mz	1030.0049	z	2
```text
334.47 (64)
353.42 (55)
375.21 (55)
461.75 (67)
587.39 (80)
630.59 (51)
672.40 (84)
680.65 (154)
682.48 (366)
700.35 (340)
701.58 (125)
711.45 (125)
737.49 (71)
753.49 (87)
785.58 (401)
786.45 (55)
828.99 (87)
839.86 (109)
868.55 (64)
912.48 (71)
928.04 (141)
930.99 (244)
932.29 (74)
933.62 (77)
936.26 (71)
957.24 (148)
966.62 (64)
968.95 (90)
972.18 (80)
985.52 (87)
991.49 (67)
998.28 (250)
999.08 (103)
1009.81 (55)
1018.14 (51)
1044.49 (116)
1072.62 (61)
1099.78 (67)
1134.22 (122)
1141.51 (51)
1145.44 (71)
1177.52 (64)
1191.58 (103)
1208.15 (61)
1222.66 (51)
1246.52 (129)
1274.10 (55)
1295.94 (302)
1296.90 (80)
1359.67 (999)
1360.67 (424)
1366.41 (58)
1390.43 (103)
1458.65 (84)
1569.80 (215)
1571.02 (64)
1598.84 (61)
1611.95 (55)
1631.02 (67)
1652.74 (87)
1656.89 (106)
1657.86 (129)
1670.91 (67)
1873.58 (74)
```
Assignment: VVGFSPIPAM(ox)SM(ox)VSYAAGSR (prob. 99%)
Mods: oxidation on M10 and oxidation on M12
Calculated monoisotopic mass: 2057.9914 Da
Precursor mass error: +1.9 ppm
Explained intensity: 52%
Measured neutral mass: 2057.995 Da
Order not fixed by the main ion series: G3-F4, P8-A9, S11-V13, S14-Y15, A16-R20
Matched peaks: a4 (375.21); b6 (587.39); a7 (672.40); y13^2 (680.65); b7-H2O (682.48); b7 (700.35); y7 (711.45); y15^2 (785.58); y16^2 (828.99); b9 (868.55); y18^2 (930.99); y10 (1044.49); y11 (1191.58); y13 (1359.67); y13 13C (1360.67); y15 (1569.80); b15 (1598.84); y16 (1656.89); y16 13C (1657.86)

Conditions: Species listed for the study: Bathymodiolus thermophilus and Bathymodiolus azoricus. Recorded for this sample: material: gill tissue. The peptides result from digestion with trypsin. Fragment m/z values are accurate only to about 0.5.